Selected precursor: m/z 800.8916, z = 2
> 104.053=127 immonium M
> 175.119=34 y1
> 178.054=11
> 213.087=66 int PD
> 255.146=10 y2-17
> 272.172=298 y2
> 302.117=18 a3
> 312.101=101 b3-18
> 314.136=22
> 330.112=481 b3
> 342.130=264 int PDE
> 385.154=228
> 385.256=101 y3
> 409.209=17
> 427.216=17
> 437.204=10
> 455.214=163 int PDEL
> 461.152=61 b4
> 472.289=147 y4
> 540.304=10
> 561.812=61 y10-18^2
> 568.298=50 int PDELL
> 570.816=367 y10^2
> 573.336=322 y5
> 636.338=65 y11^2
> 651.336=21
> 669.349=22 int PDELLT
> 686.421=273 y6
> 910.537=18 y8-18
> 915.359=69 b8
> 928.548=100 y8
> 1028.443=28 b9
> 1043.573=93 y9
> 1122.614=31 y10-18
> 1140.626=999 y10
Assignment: (-17.03)-QSMMPDELLTSLPR
Confidence in the match: 99%
Other possibilities: none
Precursor error: +3.1 ppm
Intensity explained: 93%
Protein match: CASP8-associated protein 2 (CASP8AP2, Q9UKL3)
Position in protein: 1558-1571
Organism: Homo sapiens
Precursor neutral mass: 1599.769 Da
Order not fixed by the main ion series: Q1-M3, E7-L8

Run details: Organism of origin: Homo sapiens. Experimental condition: strain: U2OS; material: cells; method: Q Exactive HF; fraction: F4. Protease: trypsin. Tandem mass spectra were obtained by HCD.